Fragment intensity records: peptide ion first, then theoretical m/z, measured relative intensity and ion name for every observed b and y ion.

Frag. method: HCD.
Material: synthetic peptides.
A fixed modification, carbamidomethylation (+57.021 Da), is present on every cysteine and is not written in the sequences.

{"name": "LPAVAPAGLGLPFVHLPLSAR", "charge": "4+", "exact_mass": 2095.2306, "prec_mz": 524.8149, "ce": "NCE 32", "mzs": [175.119, 211.144, 272.166, 282.181, 333.188, 379.557, 381.250, 397.238, 446.272, 446.772, 452.287, 520.306, 543.325, 549.340, 568.832, 620.377, 625.374, 653.885, 656.409, 677.398, 710.427, 738.938, 790.482, 793.468, 822.983, 847.504, 892.536, 960.588, 1039.605, 1136.657], "intensities": [0.07, 0.03, 0.11, 0.02, 0.01, 0.12, 0.04, 0.09, 0.03, 0.09, 0.24, 0.04, 0.78, 0.03, 1.00, 0.05, 0.06, 0.28, 0.25, 0.52, 0.02, 0.05, 0.05, 0.28, 0.01, 0.33, 0.08, 0.01, 0.04, 0.06], "label": ["y1", "b2", "y5²⁺", "b3", "y3", "y10³⁺", "b4", "y7²⁺", "y4", "y8²⁺", "b5", "y9²⁺", "y5", "b6", "y10²⁺", "b7", "y11²⁺", "y12²⁺", "y6", "b8", "y13²⁺", "y14²⁺", "b9", "y7", "y16²⁺", "b10", "y8", "b11", "y9", "y10"]}

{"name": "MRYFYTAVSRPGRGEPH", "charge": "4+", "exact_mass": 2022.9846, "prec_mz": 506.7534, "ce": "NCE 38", "mzs": [156.077, 253.130, 288.149, 375.188, 388.207, 421.890, 451.212, 496.755, 529.273, 546.289, 581.807, 591.295, 598.281, 623.646, 632.331, 713.863, 749.369, 761.344, 862.392, 933.429], "intensities": [1.00, 0.13, 0.07, 0.01, 0.01, 0.01, 0.07, 0.03, 0.03, 0.09, 0.13, 0.05, 0.18, 0.04, 0.11, 0.03, 0.05, 0.05, 0.01, 0.01], "label": ["y1", "y2", "b2", "y7²⁺", "y11³⁺", "y12³⁺", "b3", "y9²⁺", "b13³⁺", "y10²⁺", "y11²⁺", "b15³⁺", "b4", "b16³⁺", "y12²⁺", "y13²⁺", "y7", "b5", "b6", "b7"]}

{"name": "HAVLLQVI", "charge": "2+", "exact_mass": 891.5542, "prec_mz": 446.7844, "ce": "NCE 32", "mzs": [132.102, 209.103, 231.170, 267.674, 308.172, 421.256, 534.340, 662.398, 761.467], "intensities": [0.40, 0.33, 0.28, 0.10, 0.38, 1.00, 0.89, 0.56, 0.06], "label": ["y1", "b2", "y2", "b5²⁺", "b3", "b4", "b5", "b6", "b7"]}

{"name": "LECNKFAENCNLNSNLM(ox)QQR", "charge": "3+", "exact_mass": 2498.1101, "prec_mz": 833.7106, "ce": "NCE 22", "mzs": [175.119, 243.134, 303.178, 403.165, 431.236, 446.719, 503.740, 517.208, 553.750, 560.282, 578.271, 617.304, 633.766, 645.302, 690.787, 691.356, 697.319, 747.329, 754.341, 792.371, 804.351, 805.398, 818.862, 847.867, 854.380, 863.408, 892.431, 904.888, 961.430, 992.451, 1006.473, 1034.948, 1048.984, 1098.977, 1106.494, 1119.557, 1128.999, 1233.600, 1266.524, 1380.567, 1493.651], "intensities": [0.22, 0.22, 0.20, 0.07, 0.39, 0.07, 0.24, 0.04, 0.07, 0.11, 0.47, 0.07, 0.16, 0.18, 0.44, 0.11, 0.17, 0.66, 0.16, 0.18, 0.26, 0.36, 0.08, 0.25, 0.07, 0.29, 0.73, 0.08, 0.12, 0.27, 1.00, 0.07, 0.10, 0.06, 0.15, 0.14, 0.21, 0.11, 0.09, 0.08, 0.09], "label": ["y1", "b2", "y2", "b3", "y3", "y7²⁺", "y8²⁺", "b4", "b9²⁺", "y9²⁺", "y4", "y10²⁺", "b10²⁺", "b5", "b11²⁺", "y5", "y11²⁺", "b12²⁺", "y12²⁺", "b6", "b13²⁺", "y6", "y13²⁺", "b14²⁺", "y14²⁺", "b7", "y7", "b15²⁺", "b16²⁺", "b8", "y8", "b17²⁺", "y17²⁺", "b18²⁺", "b9", "y9", "y18²⁺", "y10", "b10", "b11", "b12"]}

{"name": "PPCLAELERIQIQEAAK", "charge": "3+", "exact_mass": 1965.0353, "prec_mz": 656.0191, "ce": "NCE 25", "mzs": [147.113, 218.150, 289.187, 355.143, 528.812, 533.771, 649.875, 654.342, 668.307, 710.884, 749.915, 774.914, 806.457, 839.435, 874.954, 886.472, 910.472, 934.999], "intensities": [0.49, 0.13, 0.25, 0.08, 0.11, 0.09, 0.29, 0.28, 0.13, 0.10, 0.16, 0.15, 0.55, 0.78, 0.65, 0.47, 1.00, 0.90], "label": ["y1", "y2", "y3", "b3", "y9²⁺", "b9²⁺", "y11²⁺", "b11²⁺", "b6", "b12²⁺", "y13²⁺", "b13²⁺", "y14²⁺", "b14²⁺", "b15²⁺", "y15²⁺", "b16²⁺", "y16²⁺"]}

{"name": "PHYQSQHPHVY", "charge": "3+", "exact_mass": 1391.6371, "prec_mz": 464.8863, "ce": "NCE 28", "mzs": [182.081, 235.119, 281.150, 326.664, 398.182, 418.208, 439.699, 488.225, 498.238, 515.261, 526.241, 556.755, 579.770, 606.289, 613.273, 648.299, 652.320, 741.331, 867.411, 878.390, 995.469], "intensities": [0.37, 0.84, 0.17, 0.04, 0.05, 0.11, 0.16, 0.03, 0.04, 0.44, 0.06, 1.00, 0.32, 0.21, 0.04, 0.38, 0.15, 0.14, 0.15, 0.28, 0.06], "label": ["y1", "b2", "y2", "y5²⁺", "b3", "y3", "b7²⁺", "b8²⁺", "y8²⁺", "y4", "b4", "b9²⁺", "y9²⁺", "b10²⁺", "b5", "y10²⁺", "y5", "b6", "y7", "b7", "y8"]}

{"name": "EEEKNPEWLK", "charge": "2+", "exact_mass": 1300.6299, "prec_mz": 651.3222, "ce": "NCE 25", "mzs": [147.113, 259.092, 260.197, 388.135, 393.711, 428.688, 446.276, 457.758, 516.230, 521.727, 522.280, 575.319, 586.801, 630.273, 672.372, 727.326, 786.414, 856.368, 914.509, 1042.448, 1043.552, 1155.532], "intensities": [0.49, 0.21, 0.38, 0.12, 0.01, 0.01, 0.36, 0.14, 0.09, 0.06, 0.54, 0.04, 0.18, 0.28, 1.00, 0.01, 0.77, 0.18, 0.28, 0.19, 0.25, 0.22], "label": ["y1", "b2", "y2", "b3", "y6²⁺", "b7²⁺", "y3", "y7²⁺", "b4", "b8²⁺", "y8²⁺", "y4", "y9²⁺", "b5", "y5", "b6", "y6", "b7", "y7", "b8", "y8", "b9"]}

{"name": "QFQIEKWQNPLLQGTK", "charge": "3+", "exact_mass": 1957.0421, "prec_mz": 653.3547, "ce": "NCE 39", "mzs": [147.113, 248.160, 276.134, 305.182, 378.734, 404.193, 433.241, 546.325, 646.320, 650.328, 656.872, 659.409, 721.394, 756.461, 774.414, 870.504, 998.563, 1184.642], "intensities": [0.58, 0.15, 0.36, 0.48, 0.10, 0.08, 0.37, 0.62, 0.07, 0.07, 0.07, 0.25, 0.09, 1.00, 0.05, 0.33, 0.10, 0.15], "label": ["y1", "y2", "b2", "y3", "y7²⁺", "b3", "y4", "y5", "b5", "b10²⁺", "y11²⁺", "y6", "y12²⁺", "y7", "b6", "y8", "y9", "y10"]}

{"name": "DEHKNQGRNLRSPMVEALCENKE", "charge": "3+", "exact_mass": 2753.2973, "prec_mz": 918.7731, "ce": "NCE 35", "mzs": [148.060, 276.155, 382.136, 390.198, 510.231, 674.845, 832.408, 881.942, 946.463, 973.483, 981.982, 1038.524, 1118.539, 1183.060, 1240.082], "intensities": [0.17, 0.90, 0.36, 0.15, 0.15, 0.13, 0.16, 0.21, 1.00, 0.27, 0.63, 0.60, 0.28, 0.30, 0.33], "label": ["y1", "y2", "b3", "y3", "b4", "b11²⁺", "b14²⁺", "b15²⁺", "b16²⁺", "y16²⁺", "b17²⁺", "b18²⁺", "b19²⁺", "b20²⁺", "b21²⁺"]}

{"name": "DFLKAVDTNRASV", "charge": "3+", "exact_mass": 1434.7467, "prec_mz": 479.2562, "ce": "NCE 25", "mzs": [118.086, 205.118, 263.103, 273.653, 276.155, 288.163, 324.177, 337.697, 376.187, 381.691, 395.211, 431.225, 432.257, 445.735, 504.282, 530.791, 546.299, 575.319, 580.807, 587.333, 616.325, 647.347, 659.841, 674.387, 762.374, 789.414, 861.442, 890.462, 932.480], "intensities": [0.20, 0.14, 0.36, 0.01, 0.02, 0.01, 0.07, 0.02, 0.06, 0.02, 0.02, 0.01, 0.09, 0.02, 0.03, 0.25, 0.30, 0.14, 0.09, 1.00, 0.14, 0.27, 0.30, 0.08, 0.19, 0.10, 0.04, 0.01, 0.12], "label": ["y1", "y2", "b2", "y5²⁺", "y3", "b5²⁺", "y6²⁺", "b6²⁺", "b3", "y7²⁺", "b7²⁺", "y8²⁺", "y4", "b8²⁺", "b4", "y10²⁺", "y5", "b5", "b10²⁺", "y11²⁺", "b11²⁺", "y6", "b12²⁺", "b6", "y7", "b7", "y8", "b8", "y9"]}

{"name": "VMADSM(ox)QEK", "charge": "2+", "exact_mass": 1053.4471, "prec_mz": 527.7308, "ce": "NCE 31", "mzs": [147.113, 231.116, 276.155, 404.214, 638.281, 753.308, 824.345, 955.386], "intensities": [0.13, 0.28, 0.05, 0.06, 0.17, 0.25, 1.00, 0.33], "label": ["y1", "b2", "y2", "y3", "y5", "y6", "y7", "y8"]}

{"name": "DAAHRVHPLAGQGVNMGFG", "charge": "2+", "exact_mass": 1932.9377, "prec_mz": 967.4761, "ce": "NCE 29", "mzs": [187.071, 223.108, 411.170, 525.213, 534.789, 551.268, 627.329, 650.337, 655.839, 705.373, 762.395, 770.396, 787.396, 827.915, 838.926, 856.426, 866.383, 909.963, 929.960, 997.533, 1068.570, 1125.591, 1147.556, 1253.650, 1409.740], "intensities": [0.03, 0.05, 0.03, 0.05, 0.07, 0.22, 0.11, 0.16, 0.31, 0.23, 0.62, 0.07, 1.00, 0.29, 0.07, 0.39, 0.04, 0.10, 0.20, 0.16, 0.17, 0.06, 0.19, 0.08, 0.04], "label": ["b2", "y2", "y4", "y5", "b10²⁺", "b5", "b12²⁺", "b6", "b13²⁺", "b14²⁺", "b15²⁺", "y15²⁺", "b7", "b16²⁺", "y16²⁺", "b17²⁺", "y9", "y18²⁺", "b18²⁺", "b9", "b10", "b11", "y12", "b12", "b14"]}

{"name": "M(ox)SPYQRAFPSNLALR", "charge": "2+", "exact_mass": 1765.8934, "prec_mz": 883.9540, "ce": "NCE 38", "mzs": [175.119, 288.203, 359.240, 572.833, 766.920, 770.452, 810.436, 917.520, 988.557], "intensities": [1.00, 0.11, 0.08, 0.08, 0.31, 0.66, 0.45, 0.31, 0.41], "label": ["y1", "y2", "y3", "y10²⁺", "y13²⁺", "y7", "y14²⁺", "y8", "y9"]}